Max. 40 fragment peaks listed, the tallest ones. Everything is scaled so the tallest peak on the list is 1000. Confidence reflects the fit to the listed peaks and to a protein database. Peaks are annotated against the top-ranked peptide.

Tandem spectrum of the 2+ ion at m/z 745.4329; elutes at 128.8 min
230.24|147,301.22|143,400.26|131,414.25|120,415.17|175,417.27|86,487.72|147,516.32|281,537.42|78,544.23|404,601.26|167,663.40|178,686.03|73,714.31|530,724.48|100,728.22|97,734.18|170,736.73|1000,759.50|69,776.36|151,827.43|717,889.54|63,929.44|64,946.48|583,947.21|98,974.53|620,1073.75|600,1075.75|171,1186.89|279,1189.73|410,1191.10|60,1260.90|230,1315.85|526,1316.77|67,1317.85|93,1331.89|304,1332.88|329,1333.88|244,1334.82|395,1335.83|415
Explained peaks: 417.27 [y3], 663.40 [y5], 776.36 [y6], 889.54 [y7], 946.48 [y8], 1075.75 [y9], 1189.73 [y10], 301.22 [b1], 415.17 [b2], 544.23 [b3], 601.26 [b4], 714.31 [b5], 827.43 [b6], 974.53 [b7], 1073.75 [b8], 1186.89 [b9], 1315.85 [b10], 400.26 [y3-17], 759.50 [y6-17], 929.44 [y8-17], 516.32 [y4 or a3], 736.73 [precursor-18^2+], 1316.77 [b10 isotope]
Best hit: (tmt)-ANEGLLFVLER - confident
Monoisotopic mass: 1488.8503 Da
Mass error: +0.6 ppm
Intensity explained: 71%
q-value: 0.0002
Precursor neutral mass: 1488.851 Da
Order taken from the database: none

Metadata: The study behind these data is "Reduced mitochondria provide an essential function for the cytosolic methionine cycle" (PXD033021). Sample: Paratrimastix pyriformis. Experimental condition: material: cells; tmt channels: differential centrifugation subcellular fractions (LOPIT). Cleavage enzyme: trypsin. Peptides were fragmented with CID and the spectra were recorded on Orbitrap Fusion. Fragment m/z values are accurate only to about 0.5.